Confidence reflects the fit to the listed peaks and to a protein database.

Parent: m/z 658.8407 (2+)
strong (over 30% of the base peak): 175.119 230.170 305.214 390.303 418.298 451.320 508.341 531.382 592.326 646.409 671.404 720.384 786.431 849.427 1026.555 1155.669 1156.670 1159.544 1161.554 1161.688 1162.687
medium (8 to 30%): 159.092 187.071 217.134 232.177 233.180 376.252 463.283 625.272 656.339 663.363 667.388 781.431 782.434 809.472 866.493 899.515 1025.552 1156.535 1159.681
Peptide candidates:
1) [+304.2071]-MGYVSGWGR: 70%
2) [+304.2071]-TGEGAFTSSR: 15%
More than one sequence is compatible with the scan.
Annotated peaks, taking the likeliest candidate: 305.214 (intact tag) | 175.119 (y1) | 159.092 (immonium W) | 656.339 (b3)

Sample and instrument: The sample was prepared from Rattus norvegicus. Protein digestion was performed with trypsin. Acquired on Orbitrap Fusion with HCD.